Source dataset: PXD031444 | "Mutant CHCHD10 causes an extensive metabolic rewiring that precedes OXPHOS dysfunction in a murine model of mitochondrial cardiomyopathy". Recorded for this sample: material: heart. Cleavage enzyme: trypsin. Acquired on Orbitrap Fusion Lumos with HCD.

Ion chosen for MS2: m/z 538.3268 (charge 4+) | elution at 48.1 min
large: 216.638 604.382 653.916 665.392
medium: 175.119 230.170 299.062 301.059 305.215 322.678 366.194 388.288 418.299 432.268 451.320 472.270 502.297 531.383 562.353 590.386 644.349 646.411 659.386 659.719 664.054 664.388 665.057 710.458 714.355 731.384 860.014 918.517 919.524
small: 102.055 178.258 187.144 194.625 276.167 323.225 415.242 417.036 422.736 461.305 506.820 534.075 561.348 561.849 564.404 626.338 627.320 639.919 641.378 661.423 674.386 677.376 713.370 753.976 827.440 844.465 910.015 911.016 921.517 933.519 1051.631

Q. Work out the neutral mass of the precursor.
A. Using (m/z − 1.00728) × 4, the mass is 2149.278 Da.

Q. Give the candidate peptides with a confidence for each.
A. (tmtpro)-LIDK(tmtpro)EVISPDTRR 0.99

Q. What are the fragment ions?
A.
* 102.055 = imm. E
* 175.119 = y1
* 216.638 = y3^2
* 305.215 = cleaved tag
* 322.678 = y5^2
* 366.194 = y6^2
* 415.242 = y3-NH3
* 418.299 = b1
* 422.736 = y7^2
* 432.268 = y3
* 472.270 = y8^2
* 502.297 = y10^3
* 531.383 = b2
* 534.075 = prec-NH3^4
* 562.353 = int(K(tmtpro)E)
* 604.382 = b5^2
* 626.338 = y5-H2O
* 627.320 = y5-NH3
* 644.349 = y5
* 646.411 = b3
* 653.916 = b6^2
* 661.423 = int(IDK(tmtpro))
* 677.376 = int(DK(tmtpro)E)
* 710.458 = b7^2
* 713.370 = y6-H2O
* 714.355 = y6-NH3
* 731.384 = y6
* 753.976 = b8^2
* 827.440 = y7-NH3
* 844.465 = y7
* 860.014 = b10^2

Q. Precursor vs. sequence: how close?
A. Since the calculated m/z is 538.3252, the error works out to +3.0 ppm.

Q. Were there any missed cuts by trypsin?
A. 2 left uncut: after K4 and R12.